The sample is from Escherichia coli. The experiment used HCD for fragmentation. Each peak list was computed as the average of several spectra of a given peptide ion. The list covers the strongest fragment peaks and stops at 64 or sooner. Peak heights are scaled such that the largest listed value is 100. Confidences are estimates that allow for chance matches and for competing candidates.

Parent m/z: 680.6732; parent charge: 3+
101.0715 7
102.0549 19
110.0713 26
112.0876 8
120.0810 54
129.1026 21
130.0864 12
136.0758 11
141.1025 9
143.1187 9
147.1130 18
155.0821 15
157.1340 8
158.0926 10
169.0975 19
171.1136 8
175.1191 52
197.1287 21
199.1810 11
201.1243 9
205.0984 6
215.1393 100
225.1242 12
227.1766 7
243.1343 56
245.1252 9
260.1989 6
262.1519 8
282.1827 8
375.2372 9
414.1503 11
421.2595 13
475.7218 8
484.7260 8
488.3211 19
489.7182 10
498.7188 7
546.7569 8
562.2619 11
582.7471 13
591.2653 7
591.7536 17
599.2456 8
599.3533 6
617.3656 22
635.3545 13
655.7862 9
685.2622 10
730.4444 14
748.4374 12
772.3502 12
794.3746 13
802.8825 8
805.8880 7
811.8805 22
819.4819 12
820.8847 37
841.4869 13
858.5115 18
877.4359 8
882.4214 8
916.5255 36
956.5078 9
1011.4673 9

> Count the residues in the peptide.
The peptide is 18 residues long.

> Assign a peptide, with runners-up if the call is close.
ELLPGFTAEADQLELLSR with a potassium ion in place of a proton (+37.956 Da) (unlocalised)
Reliability: very high, 99%
Not ruled out: n/a

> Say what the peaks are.
101.0715 = immonium Q, 102.0549 = a1, 112.0876 = immonium R-17, 120.0810 = immonium F, 155.0821 = internal PG, 158.0926 = y1-17, 175.1191 = y1, 199.1810 = internal LL-28, 201.1243 = internal LS, 205.0984 = internal GF, 215.1393 = a2, 225.1242 = b2-18, 227.1766 = internal LL, 243.1343 = b2, 245.1252 = y2-17, 262.1519 = y2, 375.2372 = y3, 488.3211 = y4, 599.3533 = y5-18, 617.3656 = y5, 730.4444 = y6, 794.3746 = y14^2, 841.4869 = y7-17, 858.5115 = y7, 956.5078 = y8-17

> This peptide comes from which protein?
Probable ketoamine kinase YniA (yniA, P77739), residues 50 to 67.

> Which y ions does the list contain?
y1, y2, y3, y4, y5, y6, y7 and y14.